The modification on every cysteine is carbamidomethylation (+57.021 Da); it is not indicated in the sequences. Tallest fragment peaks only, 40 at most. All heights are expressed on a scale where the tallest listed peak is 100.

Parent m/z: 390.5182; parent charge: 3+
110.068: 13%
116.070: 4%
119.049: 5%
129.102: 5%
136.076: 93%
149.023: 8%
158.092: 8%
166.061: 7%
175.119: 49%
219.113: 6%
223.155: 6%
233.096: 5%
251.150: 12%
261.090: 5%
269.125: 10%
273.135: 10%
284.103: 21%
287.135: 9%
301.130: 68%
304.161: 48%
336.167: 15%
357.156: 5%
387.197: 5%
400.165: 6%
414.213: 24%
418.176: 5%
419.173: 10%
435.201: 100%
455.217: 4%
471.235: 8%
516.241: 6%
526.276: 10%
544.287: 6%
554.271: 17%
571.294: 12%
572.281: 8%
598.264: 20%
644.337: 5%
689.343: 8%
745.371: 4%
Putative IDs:
  YHLGTYMER	secure, 99%
Modifications: none
Formula: C52H76N14O15S
Calculated monoisotopic mass: 1168.5335 Da
Precursor error: -0.6 ppm
Intensity explained: 77%
Precursor neutral mass: 1168.533 Da
Order not shown by the fragments: none
Marked peaks: 175.119 [y1] | 304.161 [y2] | 435.201 [y3] | 598.264 [y4] | 336.167 [y8+++] | 301.130 [b2] | 414.213 [b3] | 471.235 [b4] | 572.281 [b5] | 158.092 [y1-NH3] | 287.135 [y2-NH3] | 418.176 [y3-NH3] | 554.271 [b5-H2O] | 273.135 [a2] | 544.287 [a5] | 223.155 [int(HL-CO)] | 233.096 [int(ME-CO)] | 251.150 [int(HL)] | 261.090 [int(ME)] | 136.076 [Y immonium]

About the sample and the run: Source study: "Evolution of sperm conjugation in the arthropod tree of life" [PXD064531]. Conditions of this sample: organism: Cuerna striata; material: spermatostyles (pooled from several males); extract: SDS-PAGE gel slice, in-gel tryptic digest; fraction: gel slice 2. Proteins were digested with trypsin. The instrument used was Orbitrap Fusion Lumos.